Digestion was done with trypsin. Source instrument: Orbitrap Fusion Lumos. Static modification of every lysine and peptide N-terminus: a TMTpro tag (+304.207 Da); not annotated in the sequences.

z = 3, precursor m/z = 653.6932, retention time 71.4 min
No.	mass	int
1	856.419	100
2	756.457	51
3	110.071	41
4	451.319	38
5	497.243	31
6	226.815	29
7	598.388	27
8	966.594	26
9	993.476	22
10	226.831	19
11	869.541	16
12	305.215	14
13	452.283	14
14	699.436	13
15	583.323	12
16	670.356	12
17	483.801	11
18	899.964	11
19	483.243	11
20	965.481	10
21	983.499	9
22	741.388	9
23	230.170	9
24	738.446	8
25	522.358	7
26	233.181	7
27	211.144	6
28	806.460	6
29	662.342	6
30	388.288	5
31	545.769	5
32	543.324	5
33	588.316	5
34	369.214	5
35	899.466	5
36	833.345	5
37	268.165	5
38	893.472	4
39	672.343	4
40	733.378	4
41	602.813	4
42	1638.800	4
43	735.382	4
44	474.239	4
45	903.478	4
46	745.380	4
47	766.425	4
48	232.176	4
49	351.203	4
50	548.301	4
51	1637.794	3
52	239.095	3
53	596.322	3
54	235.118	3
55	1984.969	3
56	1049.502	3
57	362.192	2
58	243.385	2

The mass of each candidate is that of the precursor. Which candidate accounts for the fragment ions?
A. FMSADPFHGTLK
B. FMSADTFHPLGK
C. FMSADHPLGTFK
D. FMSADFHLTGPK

Choice C (FMSADHPLGTFK). Looking at matched b and y ions, we get 6 for A, 6 for B, 15 for C and 6 for D.

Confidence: high, 99%
Marked peaks:
- y1, 451.319
- y2, 598.388
- y3, 699.436
- y4, 756.457
- y5, 869.541
- y6, 966.594
- y6++, 483.801
- b1, 452.283
- b2, 583.323
- b3, 670.356
- b4, 741.388
- b5, 856.419
- b6, 993.476
- b6++, 497.243
- b7++, 545.769
- y4-H2O, 738.446
- y7-H2O++, 543.324
- b10-H2O++, 672.343
- a6, 965.481
- PL internal, 211.144
- HP internal, 235.118
- PLG internal, 268.165
- PLGT internal, 369.214
- immonium H, 110.071
- intact tag, 305.215